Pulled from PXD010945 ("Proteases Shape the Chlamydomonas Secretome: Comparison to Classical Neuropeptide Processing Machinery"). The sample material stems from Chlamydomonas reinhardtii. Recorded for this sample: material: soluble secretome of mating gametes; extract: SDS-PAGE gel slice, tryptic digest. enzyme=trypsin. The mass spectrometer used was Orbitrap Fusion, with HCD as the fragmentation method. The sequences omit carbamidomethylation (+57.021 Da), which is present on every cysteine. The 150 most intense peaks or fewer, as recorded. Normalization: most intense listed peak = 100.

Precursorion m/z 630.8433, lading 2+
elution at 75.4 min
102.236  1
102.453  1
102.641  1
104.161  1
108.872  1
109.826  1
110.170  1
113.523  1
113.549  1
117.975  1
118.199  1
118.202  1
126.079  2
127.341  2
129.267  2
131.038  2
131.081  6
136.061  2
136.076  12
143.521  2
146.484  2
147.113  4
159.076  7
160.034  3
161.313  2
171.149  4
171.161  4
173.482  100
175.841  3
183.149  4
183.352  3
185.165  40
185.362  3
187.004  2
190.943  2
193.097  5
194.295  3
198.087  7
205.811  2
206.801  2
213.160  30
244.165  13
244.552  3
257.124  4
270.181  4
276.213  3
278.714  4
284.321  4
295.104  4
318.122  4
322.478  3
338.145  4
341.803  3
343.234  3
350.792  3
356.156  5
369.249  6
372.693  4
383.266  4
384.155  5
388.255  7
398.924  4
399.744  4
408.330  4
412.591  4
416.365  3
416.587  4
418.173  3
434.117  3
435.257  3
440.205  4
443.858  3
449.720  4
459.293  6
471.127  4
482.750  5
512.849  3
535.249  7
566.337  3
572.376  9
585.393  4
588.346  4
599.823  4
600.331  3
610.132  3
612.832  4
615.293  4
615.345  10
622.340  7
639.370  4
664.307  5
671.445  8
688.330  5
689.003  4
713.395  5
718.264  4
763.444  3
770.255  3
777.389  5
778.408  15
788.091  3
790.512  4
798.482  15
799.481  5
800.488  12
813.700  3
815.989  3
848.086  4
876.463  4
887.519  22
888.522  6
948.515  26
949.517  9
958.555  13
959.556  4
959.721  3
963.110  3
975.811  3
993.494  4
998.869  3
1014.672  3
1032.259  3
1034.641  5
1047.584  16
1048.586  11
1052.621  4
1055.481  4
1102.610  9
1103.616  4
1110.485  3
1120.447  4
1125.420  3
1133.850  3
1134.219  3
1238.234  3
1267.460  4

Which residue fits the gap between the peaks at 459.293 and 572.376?
Gap 113.083: leucine or isoleucine (L/I), residue mass 113.084.

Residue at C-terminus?
Lysine, written K.

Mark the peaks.
y1 = 147.113 | y4 = 388.255 | y5 = 459.293 | y6 = 572.376 | y7 = 671.445 | y8 = 800.488 | y9 = 887.519 | y10 = 958.555 | y12 = 1102.610 | b2 = 159.076 | y9-H2O^2 = 435.257 | b3-H2O = 198.087 | b5-H2O = 356.156 | a2 = 131.081 | y9 M+1 = 888.522 | y10 M+1 = 959.556 | y12 M+1 = 1103.616

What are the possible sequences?
#1 GTGSASEVLAGALK, 0.99
Probable co-eluting peptide: IVVGLYGNTVPK (2+), giving b2 = 213.160 | y2 = 244.165 | y3 = 343.234 | b4 = 369.249 | y6 = 615.345 | y7 = 778.408 | y9 = 948.515 | y10 = 1047.584